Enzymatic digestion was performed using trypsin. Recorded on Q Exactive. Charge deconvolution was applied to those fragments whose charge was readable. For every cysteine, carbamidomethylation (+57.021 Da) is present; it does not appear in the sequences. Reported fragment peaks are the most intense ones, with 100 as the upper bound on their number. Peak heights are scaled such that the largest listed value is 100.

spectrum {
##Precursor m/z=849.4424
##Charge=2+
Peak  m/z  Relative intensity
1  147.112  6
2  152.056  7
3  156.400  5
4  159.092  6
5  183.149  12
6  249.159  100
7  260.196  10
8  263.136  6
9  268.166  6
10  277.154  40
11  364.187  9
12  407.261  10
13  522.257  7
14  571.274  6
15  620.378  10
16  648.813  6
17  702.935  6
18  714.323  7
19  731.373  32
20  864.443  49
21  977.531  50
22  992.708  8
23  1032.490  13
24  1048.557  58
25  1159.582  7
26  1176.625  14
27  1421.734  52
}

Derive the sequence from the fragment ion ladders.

The 2+ precursor at m/z 849.4424 corresponds to a neutral mass of 1696.870 Da.

The y series is read from the C-terminus and starts from water plus a proton (19.018):
y1 147.112: +128.094 = K
y2 260.196: +113.084 = L/I
y3 407.261: +147.065 = F
y 620.378: +213.117 = perhaps G + R, or N + V (order unknown)
y 864.443: +244.065 = perhaps D + E (order unknown)
y 977.531: +113.088 = L/I
y 1048.557: +71.026 = A
y 1176.625: +128.068 = Q
y 1421.734: +245.109 = a stretch of undetermined residues
Remaining mass between the last y ion and MH+: 276.14 = perhaps L/I + Y (order unknown)

Starting from a proton (1.007), the b series reads from the N-terminus:
b2 277.154: +276.147 = perhaps L/I + Y (order unknown)
b3 364.187: +87.033 = S
b5 522.257: +158.070 = perhaps A + S, or G + T (order unknown)

The steps fix [gap 276.147]S[gap 158.070]QAL[gap 244.065][gap 213.117]FLK, where a mass stands for residues that they leave open. L stands for leucine or isoleucine, which have the same mass.

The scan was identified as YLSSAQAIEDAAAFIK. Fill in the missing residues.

276.147 Da is YL, whose residues add up to 276.147.
158.070 Da is SA, whose residues add up to 158.069.
244.065 Da is ED, whose residues add up to 244.070.
213.117 Da is AAA, whose residues add up to 213.111.
Calculated mass 1696.867 Da; observed 1696.870 Da.

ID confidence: 0.99
Peak annotations:
| m/z | ion |
|---|---|
| 249.159 | a2 |
| 1048.557 | y10 |
| 1421.734 | y14 |
| 977.531 | y9 |
| 864.443 | y8 |
| 277.154 | b2 |
| 1176.625 | y11 |
| 407.261 | y3 |
| 260.196 | y2 |
| 620.378 | y6 |
| 364.187 | b3 |
| 522.257 | b5 |
| 147.112 | y1 |